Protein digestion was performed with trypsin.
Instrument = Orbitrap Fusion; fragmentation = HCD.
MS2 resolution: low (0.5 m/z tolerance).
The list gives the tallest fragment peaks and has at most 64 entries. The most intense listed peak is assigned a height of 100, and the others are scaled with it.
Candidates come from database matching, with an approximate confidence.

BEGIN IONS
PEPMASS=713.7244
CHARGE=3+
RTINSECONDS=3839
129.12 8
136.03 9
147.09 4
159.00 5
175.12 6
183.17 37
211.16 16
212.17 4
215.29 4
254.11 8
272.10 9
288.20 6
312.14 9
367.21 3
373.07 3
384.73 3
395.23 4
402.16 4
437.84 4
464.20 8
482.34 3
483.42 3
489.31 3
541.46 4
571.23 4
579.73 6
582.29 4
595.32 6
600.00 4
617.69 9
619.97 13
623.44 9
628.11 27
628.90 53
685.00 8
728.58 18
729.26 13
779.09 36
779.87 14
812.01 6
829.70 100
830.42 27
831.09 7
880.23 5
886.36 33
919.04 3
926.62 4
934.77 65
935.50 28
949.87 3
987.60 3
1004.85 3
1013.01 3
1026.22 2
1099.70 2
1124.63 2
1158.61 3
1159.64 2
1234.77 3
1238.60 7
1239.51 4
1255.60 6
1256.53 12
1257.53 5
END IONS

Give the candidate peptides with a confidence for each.
1) GTIPITTSIPPLMSSTNRPR [secure]

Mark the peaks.
829.70 [y15++], 934.77 [y17++ or b18++], 779.09 [y14++], 886.36 [y16++], 628.11 [y11++], 728.58 [y13++], 623.44 [y17+++], 617.69 [y17-H2O+++ or y17-NH3+++], 272.10 [y2 or b3], 464.20 [b5-H2O], 254.11 [b3-H2O or y2-H2O], 685.00 [y12++], 175.12 [y1], 1255.60 [y11], 579.73 [y10++], 159.00 [b2], 482.34 [b5], 1158.61 [y10], 1159.64 [y10 isotope]

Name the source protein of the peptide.
Splicing factor 3B subunit 2 isoform X1 (sf3b2.S, A0A8J0V556), residues 97 to 116.

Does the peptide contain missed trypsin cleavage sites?
No site was missed.

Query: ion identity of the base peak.
m/z 829.70 corresponds to y15++, i.e. the last 15 residues (TTSIPPLMSSTNRPR), charge 2+.

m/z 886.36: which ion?
It is y16++ at m/z 886.36: the last 16 residues (ITTSIPPLMSSTNRPR), charge 2+.